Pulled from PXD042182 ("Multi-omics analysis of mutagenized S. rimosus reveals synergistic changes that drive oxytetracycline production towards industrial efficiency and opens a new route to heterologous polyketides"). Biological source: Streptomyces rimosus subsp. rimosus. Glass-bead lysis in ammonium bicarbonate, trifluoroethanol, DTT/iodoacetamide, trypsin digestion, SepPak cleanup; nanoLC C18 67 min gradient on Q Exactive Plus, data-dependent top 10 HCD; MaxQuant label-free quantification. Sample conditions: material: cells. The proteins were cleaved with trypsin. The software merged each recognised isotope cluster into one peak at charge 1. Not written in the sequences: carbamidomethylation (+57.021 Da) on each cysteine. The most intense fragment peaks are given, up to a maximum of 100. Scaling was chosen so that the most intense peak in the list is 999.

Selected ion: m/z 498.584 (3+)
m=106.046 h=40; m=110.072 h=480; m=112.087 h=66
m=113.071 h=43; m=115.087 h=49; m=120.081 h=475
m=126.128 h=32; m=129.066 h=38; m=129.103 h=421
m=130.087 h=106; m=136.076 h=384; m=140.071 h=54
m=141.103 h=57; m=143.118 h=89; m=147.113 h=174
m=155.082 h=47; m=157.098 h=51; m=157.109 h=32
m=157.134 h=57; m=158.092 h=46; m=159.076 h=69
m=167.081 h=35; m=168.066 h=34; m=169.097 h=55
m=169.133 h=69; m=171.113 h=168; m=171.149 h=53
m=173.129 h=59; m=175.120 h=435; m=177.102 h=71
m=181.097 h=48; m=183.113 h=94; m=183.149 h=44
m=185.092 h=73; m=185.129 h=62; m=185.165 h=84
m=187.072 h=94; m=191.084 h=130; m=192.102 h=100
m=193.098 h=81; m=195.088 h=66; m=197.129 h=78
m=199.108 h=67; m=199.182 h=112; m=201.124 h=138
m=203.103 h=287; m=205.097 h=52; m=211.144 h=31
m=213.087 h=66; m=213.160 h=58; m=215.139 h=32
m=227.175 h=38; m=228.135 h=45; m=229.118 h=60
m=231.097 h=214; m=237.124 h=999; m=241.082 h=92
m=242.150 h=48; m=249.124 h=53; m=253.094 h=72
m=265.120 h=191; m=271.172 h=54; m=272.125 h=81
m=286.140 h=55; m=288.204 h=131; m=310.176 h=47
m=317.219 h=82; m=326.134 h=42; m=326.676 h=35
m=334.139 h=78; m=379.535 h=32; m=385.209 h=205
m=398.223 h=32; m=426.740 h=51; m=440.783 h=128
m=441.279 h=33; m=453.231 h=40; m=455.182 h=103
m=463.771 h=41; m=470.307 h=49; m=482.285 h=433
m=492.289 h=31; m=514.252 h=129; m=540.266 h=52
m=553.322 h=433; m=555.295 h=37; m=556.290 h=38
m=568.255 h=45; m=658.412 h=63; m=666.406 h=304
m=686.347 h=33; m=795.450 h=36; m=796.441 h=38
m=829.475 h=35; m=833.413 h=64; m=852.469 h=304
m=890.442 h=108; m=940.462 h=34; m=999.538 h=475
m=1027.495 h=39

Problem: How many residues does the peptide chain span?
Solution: Residue count: 13.

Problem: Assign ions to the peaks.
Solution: {"237.124": "a2", "110.072": "immonium H", "999.538": "y9", "120.081": "immonium F", "175.120": "y1", "482.285": "y4", "553.322": "y5", "136.076": "immonium Y", "666.406": "y6", "852.469": "y8", "203.103": "internal-TE-CO", "231.097": "internal-TE", "265.120": "b2", "288.204": "y2", "187.072": "internal-GE", "334.139": "internal-EFG", "177.102": "internal-FG-CO", "159.076": "internal-GE-CO", "213.087": "internal-TE-H2O", "112.087": "immonium R-NH3", "195.088": "internal-GH", "185.129": "internal-LA", "157.134": "internal-LA-CO", "205.097": "internal-FG", "426.740": "y8++", "242.150": "internal-LAG", "158.092": "y1-NH3", "129.066": "internal-AG", "795.450": "y7", "157.109": "y1-H2O"}

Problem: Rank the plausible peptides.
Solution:
#1 TYTEFGELAGHLR | very strong, 99%

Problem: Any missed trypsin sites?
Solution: None.

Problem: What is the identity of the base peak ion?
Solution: For m/z 237.124, the assignment is a2: the first 2 residues (TY), charge 1+, minus CO.

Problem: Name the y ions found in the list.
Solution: y1, y2, y4, y5, y6, y7, y8 and y9.